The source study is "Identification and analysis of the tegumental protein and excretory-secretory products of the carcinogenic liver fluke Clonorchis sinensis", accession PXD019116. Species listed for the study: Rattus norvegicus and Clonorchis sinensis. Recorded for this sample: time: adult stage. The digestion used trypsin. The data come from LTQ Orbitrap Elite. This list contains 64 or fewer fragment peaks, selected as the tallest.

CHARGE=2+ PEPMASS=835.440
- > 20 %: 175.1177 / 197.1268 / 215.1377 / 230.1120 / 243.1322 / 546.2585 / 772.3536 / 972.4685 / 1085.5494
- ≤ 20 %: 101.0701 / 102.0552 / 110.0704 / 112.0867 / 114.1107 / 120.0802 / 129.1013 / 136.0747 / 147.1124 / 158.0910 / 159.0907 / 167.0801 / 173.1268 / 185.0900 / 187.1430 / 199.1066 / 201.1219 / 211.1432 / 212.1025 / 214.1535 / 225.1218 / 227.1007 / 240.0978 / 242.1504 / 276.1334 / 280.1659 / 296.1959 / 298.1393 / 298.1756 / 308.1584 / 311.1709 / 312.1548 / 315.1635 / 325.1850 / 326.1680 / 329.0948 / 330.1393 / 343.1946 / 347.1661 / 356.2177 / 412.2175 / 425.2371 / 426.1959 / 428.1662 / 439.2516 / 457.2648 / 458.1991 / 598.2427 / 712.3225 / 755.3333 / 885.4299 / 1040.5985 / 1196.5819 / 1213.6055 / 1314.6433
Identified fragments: y1 +R = 175.1177, y3 +GD = 347.1661, y5 +AQ = 546.2585, y7 +PE = 772.3536, y8 +I = 885.4299, y9 +S = 972.4685, y10 +I = 1085.5494, y11 +Q = 1213.6055, y12 +T = 1314.6433, b2 +LE = 243.1322, b3 +L = 356.2177, b4 +T = 457.2648, y1-NH3 = 158.0910, y3-NH3 = 330.1393, y4-NH3 = 458.1991, y7-NH3 = 755.3333, y11-NH3 = 1196.5819, b2-H2O = 225.1218, b4-H2O = 439.2516, a2 = 215.1377, int(IS-CO) = 173.1268, int(PE-CO) = 199.1066, int(IS) = 201.1219, int(IP) = 211.1432, int(TQ-H2O) = 212.1025, int(QI-CO) = 214.1535, int(PE) = 227.1007, int(TQ) = 230.1120, int(QI) = 242.1504, int(SIP-H2O) = 280.1659, int(PEA) = 298.1393, int(SIP) = 298.1756, int(LTQ-H2O) = 325.1850, int(LTQ) = 343.1946, int(PEAQ) = 426.1959, int(PEAQGD) = 598.2427, immonium Q = 101.0701, immonium E = 102.0552, immonium R-NH3 = 112.0867
Proposed peptide: LELTQISIPEAQGDR
Probability: 0.99
Bonds covered: 10 of 14
Precursor neutral mass: 1668.865 Da
Stretches of unproven order: L1-E2, P9-E10, A11-Q12, G13-D14